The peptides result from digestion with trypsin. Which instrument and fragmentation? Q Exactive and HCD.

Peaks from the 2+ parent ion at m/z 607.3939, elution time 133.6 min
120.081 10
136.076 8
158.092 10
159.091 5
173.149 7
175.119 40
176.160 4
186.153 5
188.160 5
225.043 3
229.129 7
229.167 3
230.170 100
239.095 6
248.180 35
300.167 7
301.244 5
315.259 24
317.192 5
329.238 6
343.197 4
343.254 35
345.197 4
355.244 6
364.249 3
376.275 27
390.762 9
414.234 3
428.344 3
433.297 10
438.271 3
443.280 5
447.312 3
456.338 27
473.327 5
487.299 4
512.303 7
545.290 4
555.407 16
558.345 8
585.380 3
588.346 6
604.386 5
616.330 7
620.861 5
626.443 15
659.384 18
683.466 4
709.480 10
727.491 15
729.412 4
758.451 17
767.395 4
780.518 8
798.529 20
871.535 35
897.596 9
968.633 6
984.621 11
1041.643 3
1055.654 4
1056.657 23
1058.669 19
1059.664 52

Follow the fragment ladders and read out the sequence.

Charge 2+ and m/z 607.3939 put the neutral mass of the precursor at 1212.773 Da.

y ladder from the C-terminus, baseline water + proton = 19.018:
y1 175.119: +156.101 = R
y3 317.192: +142.073 = maybe A + A
y5 487.299: +170.107 = a gap that may be A + V, or G + L/I (this step gives no order)
y6 588.346: +101.047 = T
y7 659.384: +71.038 = A
y8 758.451: +99.067 = V
y9 871.535: +113.084 = L/I
Gap from the last y ion to MH+: 342.25 = L/I with the terminal +229.16

b series, N-terminal end first, starting from the mass of a proton (1.007):
b1 343.254: +342.247 = L/I with the terminal +229.16
b2 456.338: +113.084 = L/I
b3 555.407: +99.069 = V
b4 626.443: +71.036 = A
b5 727.491: +101.048 = T
b6 798.529: +71.038 = A
b7 897.596: +99.067 = V
b8 968.633: +71.037 = A
Mass difference, last b ion to MH+ minus H2O: 227.14 = a gap that may be A + R, or L/I + N, or Q + V (this step gives no order)

From b 968.633, y 175.119 and the neutral mass: 71.04 = A

[+229.1629]-ILVATAVAAR is the matched peptide, and its calculated mass is 1212.776 Da. These steps cannot tell L from I.

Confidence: very strong
Fragment assignments: 175.119 -> y1, 317.192 -> y3, 487.299 -> y5, 588.346 -> y6, 659.384 -> y7, 758.451 -> y8, 871.535 -> y9, 343.254 -> b1, 456.338 -> b2, 555.407 -> b3, 626.443 -> b4, 727.491 -> b5, 798.529 -> b6, 897.596 -> b7, 968.633 -> b8, 158.092 -> y1-NH3, 229.129 -> y2-NH3, 300.167 -> y3-NH3, 709.480 -> b5-H2O, 780.518 -> b6-H2O, 315.259 -> a1, 428.344 -> a2, 343.197 -> internal VATA, 230.170 -> cleaved tag